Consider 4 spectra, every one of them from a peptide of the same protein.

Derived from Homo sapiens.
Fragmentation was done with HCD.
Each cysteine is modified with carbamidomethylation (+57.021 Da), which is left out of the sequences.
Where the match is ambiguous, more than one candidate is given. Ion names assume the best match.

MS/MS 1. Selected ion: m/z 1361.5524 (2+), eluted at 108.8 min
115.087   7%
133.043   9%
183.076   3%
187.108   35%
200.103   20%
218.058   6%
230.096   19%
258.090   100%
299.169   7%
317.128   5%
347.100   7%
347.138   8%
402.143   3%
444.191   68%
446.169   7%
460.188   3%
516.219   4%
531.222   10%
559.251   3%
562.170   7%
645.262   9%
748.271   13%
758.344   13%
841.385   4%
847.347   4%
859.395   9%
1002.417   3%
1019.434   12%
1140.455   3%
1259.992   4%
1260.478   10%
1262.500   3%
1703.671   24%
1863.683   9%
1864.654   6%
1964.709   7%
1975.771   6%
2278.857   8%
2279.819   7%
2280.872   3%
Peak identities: y2 at 187.108, y3 at 347.138, y4 at 444.191, y5 at 531.222, y7 at 748.271, y8 at 847.347, y15 at 1703.671, y16 at 1863.683, b2 at 200.103, b3 at 299.169, b5 at 516.219, b6 at 645.262, b7 at 758.344, b8 at 859.395, b9 at 1019.434, b2-NH3 at 183.076, b8-H2O at 841.385, b9-NH3 at 1002.417, b22-NH3^2 at 1259.992, internal-GC at 218.058, internal-CP-CO at 230.096, internal-CP at 258.090, internal-VGC at 317.128, internal-GCE at 347.100, internal-CGSP at 402.143, internal-VGCE at 446.169, internal-GCEI at 460.188, imm(C(cam)) at 133.043
Peptide: AQVGCEITCPENSHYEVCGSPCPA
Probability correct: 99%
Alternative assignments: n/a

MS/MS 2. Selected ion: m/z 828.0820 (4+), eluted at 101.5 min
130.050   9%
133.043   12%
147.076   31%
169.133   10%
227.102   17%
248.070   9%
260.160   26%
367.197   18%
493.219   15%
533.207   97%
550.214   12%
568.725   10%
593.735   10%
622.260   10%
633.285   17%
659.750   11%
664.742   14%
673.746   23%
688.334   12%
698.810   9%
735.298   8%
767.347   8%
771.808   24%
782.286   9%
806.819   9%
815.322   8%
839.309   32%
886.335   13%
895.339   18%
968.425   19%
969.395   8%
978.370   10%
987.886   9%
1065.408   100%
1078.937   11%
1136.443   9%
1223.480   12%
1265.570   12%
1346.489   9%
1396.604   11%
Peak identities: y4 at 493.219, y5 at 622.260, y6 at 782.286, y7 at 839.309, y9 at 1065.408, y9^2 at 533.207, y10 at 1136.443, y10^2 at 568.725, y11 at 1223.480, b6 at 767.347, b9^2 at 550.214, b10^2 at 593.735, b11 at 1346.489, b11^2 at 673.746, b13^2 at 771.808, b14^2 at 815.322, b15^2 at 895.339, b11-H2O^2 at 664.742, b15-H2O^2 at 886.335, b17-H2O^2 at 978.370, internal-PE at 227.102, internal-SC at 248.070, imm(C(cam)) at 133.043
Peptide: HSHYELCGDSCPVSCPSLSAPEGCESACR
Probability correct: 99%
Alternative assignments: n/a

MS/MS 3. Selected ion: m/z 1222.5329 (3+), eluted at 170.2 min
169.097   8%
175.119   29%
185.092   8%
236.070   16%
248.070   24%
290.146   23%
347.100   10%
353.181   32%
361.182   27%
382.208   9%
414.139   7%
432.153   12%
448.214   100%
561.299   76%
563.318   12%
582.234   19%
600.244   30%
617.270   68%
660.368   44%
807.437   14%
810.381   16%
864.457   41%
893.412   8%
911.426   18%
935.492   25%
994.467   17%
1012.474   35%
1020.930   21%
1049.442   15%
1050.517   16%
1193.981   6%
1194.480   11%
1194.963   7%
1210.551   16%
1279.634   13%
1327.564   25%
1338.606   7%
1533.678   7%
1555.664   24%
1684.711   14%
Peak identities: y1 at 175.119, y2 at 290.146, y3 at 361.182, y4 at 448.214, y5 at 561.299, y6 at 660.368, y7 at 807.437, y8 at 864.457, y9 at 935.492, y10 at 1050.517, y11 at 1210.551, y12 at 1338.606, y14 at 1555.664, y15 at 1684.711, y18^2 at 1020.930, y19^2 at 1049.442, y21^2 at 1193.981, y24^2 at 1327.564, y28^2 at 1533.678, b2 at 248.070, b4 at 432.153, b6 at 600.244, b8 at 810.381, b9 at 911.426, b10 at 1012.474, b13 at 1279.634, b4-H2O at 414.139, b6-H2O at 582.234, b9-H2O at 893.412, b10-H2O at 994.467, internal-PA at 169.097, internal-PS at 185.092, internal-CEG at 347.100, internal-PSPA at 353.181, internal-PSPAPL at 563.318, y21^2+i at 1194.480
Peptide: SCPSPAPLTTPAVCEGPCVEGCQCDAGFVLSADR
Probability correct: 99%
Alternative assignments: n/a

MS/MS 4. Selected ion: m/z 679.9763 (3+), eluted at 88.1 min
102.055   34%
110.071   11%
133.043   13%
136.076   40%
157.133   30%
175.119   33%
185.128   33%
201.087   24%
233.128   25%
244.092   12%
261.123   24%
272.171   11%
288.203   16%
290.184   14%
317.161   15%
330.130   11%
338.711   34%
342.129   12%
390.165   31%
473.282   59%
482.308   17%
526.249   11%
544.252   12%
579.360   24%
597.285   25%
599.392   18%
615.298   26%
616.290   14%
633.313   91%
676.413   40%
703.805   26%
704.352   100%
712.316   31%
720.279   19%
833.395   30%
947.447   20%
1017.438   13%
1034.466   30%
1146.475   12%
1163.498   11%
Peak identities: y1 at 175.119, y2 at 288.203, y4 at 473.282, y5 at 633.313, y5^2 at 317.161, y6 at 704.352, y7 at 833.395, y9 at 1034.466, y10 at 1163.498, y12^2 at 712.316, b2 at 185.128, b6 at 615.298, y5-NH3 at 616.290, y9-NH3 at 1017.438, y10-NH3 at 1146.475, y12-NH3^2 at 703.805, b5-H2O at 526.249, b6-H2O at 597.285, a2 at 157.133, internal-AE at 201.087, internal-PY-CO at 233.128, internal-NE at 244.092, internal-PY at 261.123, internal-AEE at 330.130, internal-PYE at 390.165, internal-PYESNE at 720.279, imm(E) at 102.055, imm(C(cam)) at 133.043, imm(Y) at 136.076
Peptide: LAEETAPYESNEACGQLR
Probability correct: 99%
Alternative assignments: n/a

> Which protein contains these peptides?
IgGFc-binding protein (FCGBP, Q9Y6R7).